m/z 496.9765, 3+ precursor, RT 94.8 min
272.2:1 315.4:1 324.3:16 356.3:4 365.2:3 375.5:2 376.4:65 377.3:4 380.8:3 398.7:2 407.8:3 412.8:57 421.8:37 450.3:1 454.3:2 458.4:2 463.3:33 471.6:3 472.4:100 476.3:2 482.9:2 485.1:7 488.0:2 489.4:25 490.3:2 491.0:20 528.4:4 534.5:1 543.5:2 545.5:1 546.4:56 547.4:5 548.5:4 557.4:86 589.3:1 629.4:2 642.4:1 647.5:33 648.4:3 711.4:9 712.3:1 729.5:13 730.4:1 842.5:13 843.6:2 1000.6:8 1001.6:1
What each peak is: 324.3 (y4(2+)), 356.3 (b7-18(2+)), 365.2 (b7(2+)), 376.4 (y1), 377.3 (y1 isotope), 380.8 (y5(2+)), 412.8 (b8-18(2+)), 421.8 (b8(2+)), 463.3 (b9-18(2+)), 472.4 (b9(2+)), 489.4 (y2), 490.3 (y2 isotope), 491.0 (precursor-18(3+)), 546.4 (y3), 547.4 (y3 isotope), 557.4 (b11(2+)), 629.4 (y4-18), 642.4 (b6), 647.5 (y4), 648.4 (y4 isotope), 711.4 (b7-18), 712.3 (b7-18 isotope), 729.5 (b7), 730.4 (b7 isotope), 842.5 (b8), 843.6 (b8 isotope), 1000.6 (b10), 1001.6 (b10 isotope)
Peptide: (+229.16)-GIGAGGSITGLK(+229.16)
ID confidence: almost certain, 99%
Chemical formula: C60[13C]8H119N15[15N]2O19 | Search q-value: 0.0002 | Stretches of unproven order: G1-G6

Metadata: The sample was prepared from Homo sapiens. Recorded for this sample: run type: fraction series; strain: Jurkat; material: cells; health: T-cell acute lymphoblastic leukemia cell line; time: 4 hours; tmt channels: vehicle (DMSO) x3, ALV1 1 µM, ALV2 1 µM; fraction: 24. Enzyme: trypsin. The instrument in this experiment was Orbitrap Fusion Lumos; ions were fragmented by CID. Low-resolution MS/MS; allow 0.5 m/z on fragment masses.